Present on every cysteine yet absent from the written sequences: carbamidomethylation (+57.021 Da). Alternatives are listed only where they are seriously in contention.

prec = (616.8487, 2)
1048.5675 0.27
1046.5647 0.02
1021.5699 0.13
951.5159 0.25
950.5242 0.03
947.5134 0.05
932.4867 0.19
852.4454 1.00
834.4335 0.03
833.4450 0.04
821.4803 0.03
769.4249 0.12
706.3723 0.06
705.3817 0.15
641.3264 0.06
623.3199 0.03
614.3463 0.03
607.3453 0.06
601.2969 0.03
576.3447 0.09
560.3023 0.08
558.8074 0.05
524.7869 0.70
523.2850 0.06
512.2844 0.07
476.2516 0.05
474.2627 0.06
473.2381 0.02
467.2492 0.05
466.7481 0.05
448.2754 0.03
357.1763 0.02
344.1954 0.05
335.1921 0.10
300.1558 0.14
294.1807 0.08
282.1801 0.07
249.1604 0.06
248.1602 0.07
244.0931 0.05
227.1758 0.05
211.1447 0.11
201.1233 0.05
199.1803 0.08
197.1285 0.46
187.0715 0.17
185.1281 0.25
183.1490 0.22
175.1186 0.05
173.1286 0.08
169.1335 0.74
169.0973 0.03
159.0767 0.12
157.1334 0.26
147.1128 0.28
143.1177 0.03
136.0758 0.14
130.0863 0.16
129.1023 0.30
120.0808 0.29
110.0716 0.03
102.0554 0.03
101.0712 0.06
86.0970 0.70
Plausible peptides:
1. IAPVFEQLSTK | 99%
Modified residues: none | Molecular formula: C57H93N13O17 | Calculated monoisotopic mass: 1231.6812 Da | Precursor mass error: +1.3 ppm | Explained intensity: 71% | Bonds covered: 9 of 10 | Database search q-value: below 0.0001 | Protein's organism: Nasonia vitripennis | Stretches of unproven order: E6-Q7
Assigned peaks:
y7 852.4454
int. PV-CO 169.1335
y9++ 524.7869
immonium L/I 86.0970
int. PV 197.1285
y1-H2O 129.1023
immonium F 120.0808
y1 147.1128
y9 1048.5675
a2 157.1334
y8 951.5159
b2 185.1281
y1-NH3 130.0863
y6 705.3817
y3 335.1921
int. LS-CO 173.1286
y10++ 560.3023
b3 282.1801
y2 248.1602
immonium Q 101.0712
int. PVF 344.1954
int. LS 201.1233
y7-H2O 834.4335
immonium E 102.0554
int. PVFEQ 601.2969
y4 448.2754
int. AP 169.0973
int. PVFE 473.2381
Further peaks fit a co-eluting peptide: DALYKEFAFK, 2+, precursor 616.32. Ions: b2 187.0715, y2 294.1807, b3 300.1558, y4 512.2844, y5 641.3264, y6 769.4249, y7 932.4867

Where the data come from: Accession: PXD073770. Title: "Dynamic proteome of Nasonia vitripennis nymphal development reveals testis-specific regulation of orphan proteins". This one is from Nasonia vitripennis. The digest was prepared with trypsin. Acquisition was done on Q Exactive HF.